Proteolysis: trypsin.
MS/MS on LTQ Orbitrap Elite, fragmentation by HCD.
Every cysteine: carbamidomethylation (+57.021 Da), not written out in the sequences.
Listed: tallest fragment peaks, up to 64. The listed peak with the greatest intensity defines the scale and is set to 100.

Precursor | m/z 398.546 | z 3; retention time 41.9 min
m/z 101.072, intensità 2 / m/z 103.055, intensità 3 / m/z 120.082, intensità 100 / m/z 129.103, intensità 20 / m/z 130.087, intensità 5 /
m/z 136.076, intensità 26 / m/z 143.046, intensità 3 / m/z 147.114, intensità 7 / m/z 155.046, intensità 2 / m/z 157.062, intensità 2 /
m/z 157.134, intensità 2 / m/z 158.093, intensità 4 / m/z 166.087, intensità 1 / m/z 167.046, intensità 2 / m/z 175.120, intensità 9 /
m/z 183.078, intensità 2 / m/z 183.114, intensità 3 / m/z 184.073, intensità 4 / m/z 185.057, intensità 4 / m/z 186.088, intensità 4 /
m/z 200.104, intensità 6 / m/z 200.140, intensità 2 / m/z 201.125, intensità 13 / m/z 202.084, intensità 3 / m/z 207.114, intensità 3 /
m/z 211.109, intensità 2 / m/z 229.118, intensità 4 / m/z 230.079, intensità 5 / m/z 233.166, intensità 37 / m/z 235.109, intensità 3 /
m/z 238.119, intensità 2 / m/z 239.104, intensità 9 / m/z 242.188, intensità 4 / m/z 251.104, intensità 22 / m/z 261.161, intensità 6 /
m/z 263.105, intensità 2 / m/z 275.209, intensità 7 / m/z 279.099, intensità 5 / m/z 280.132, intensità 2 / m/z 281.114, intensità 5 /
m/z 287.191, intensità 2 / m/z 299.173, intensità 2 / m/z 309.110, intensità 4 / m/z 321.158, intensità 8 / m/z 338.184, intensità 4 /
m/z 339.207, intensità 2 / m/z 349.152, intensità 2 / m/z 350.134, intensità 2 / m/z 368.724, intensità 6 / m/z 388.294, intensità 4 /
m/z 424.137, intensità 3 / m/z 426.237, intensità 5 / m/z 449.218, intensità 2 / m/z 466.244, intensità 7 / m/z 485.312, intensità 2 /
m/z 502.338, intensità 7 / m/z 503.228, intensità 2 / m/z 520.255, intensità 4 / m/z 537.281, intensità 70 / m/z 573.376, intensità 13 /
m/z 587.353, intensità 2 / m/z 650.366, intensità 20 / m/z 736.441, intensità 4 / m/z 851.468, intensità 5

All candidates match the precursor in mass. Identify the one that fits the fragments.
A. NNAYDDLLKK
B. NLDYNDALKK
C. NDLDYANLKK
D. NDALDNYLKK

C

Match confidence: confident
Marked peaks: 129.103 = y1-H2O | 130.087 = y1-NH3 | 136.076 = immonium Y | 147.114 = y1 | 202.084 = a2 | 230.079 = b2 | 275.209 = y2 | 287.191 = y5²⁺ | 368.724 = y6²⁺ | 388.294 = y3 | 426.237 = y7²⁺ | 485.312 = y4-NH3 | 502.338 = y4 | 573.376 = y5 | 736.441 = y6 | 851.468 = y7